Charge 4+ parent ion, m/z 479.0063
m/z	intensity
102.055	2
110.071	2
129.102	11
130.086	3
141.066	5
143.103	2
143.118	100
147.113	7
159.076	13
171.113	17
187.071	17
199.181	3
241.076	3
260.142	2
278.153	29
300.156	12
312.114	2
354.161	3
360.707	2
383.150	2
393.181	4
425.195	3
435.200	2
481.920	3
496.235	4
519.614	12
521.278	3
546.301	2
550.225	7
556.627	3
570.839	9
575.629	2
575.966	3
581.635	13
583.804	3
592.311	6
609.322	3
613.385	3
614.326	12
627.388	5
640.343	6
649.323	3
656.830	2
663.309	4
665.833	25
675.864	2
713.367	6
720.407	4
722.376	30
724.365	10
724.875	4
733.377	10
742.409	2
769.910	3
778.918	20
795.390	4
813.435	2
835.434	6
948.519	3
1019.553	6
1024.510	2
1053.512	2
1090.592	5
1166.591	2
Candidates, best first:
1. GIGEILCHAAIDKAKDMK: 99%
Elemental formula: C82H141N23O25S2
Matched intensity: 78%
Bond coverage: 15 of 17
Protein match: Transcriptional regulator, MarR family with acetyltransferase activity (Amuc_0834, B2UQD2)
Protein positions: 254-271
Taxon: Akkermansia muciniphila
Matched peaks: imm. E = 102.06, imm. H = 110.07, y1-H2O = 129.10, y1-NH3 = 130.09, a2 = 143.12, y1 = 147.11, int(GE-CO) = 159.08, b2 = 171.11, int(GE) = 187.07, int(CH) = 241.08, y2-H2O = 260.14, y2 = 278.15, int(IGE) = 300.16, int(CHA) = 312.11, int(LCH) = 354.16, y6(2+) = 360.71, int(CHAA) = 383.15, y3 = 393.18, int(LCHA) = 425.20, y13(3+) = 481.92, y14(3+) = 519.61, y4 = 521.28, y16(3+) = 581.64, y5 = 592.31, y11(2+) = 614.33, y12-H2O(2+) = 656.83, y12(2+) = 665.83, y13-H2O(2+) = 713.37, y6 = 720.41, y13(2+) = 722.38, y14-H2O(2+) = 769.91, y14(2+) = 778.92, y7 = 835.43, y8 = 948.52, y9 = 1019.55, y10 = 1090.59

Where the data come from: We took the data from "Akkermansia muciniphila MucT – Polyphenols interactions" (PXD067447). This sample is of Akkermansia muciniphila ATCC BAA-835 origin. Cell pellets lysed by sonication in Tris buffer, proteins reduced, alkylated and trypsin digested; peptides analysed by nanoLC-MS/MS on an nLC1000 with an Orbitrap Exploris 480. The sample: strain: MucT (ATCC BAA-835); material: cells; medium: basal medium; treatment: vehicle control; time: 21 h. The proteins underwent trypsin digestion. Data were collected with HCD fragmentation on Orbitrap Exploris 480.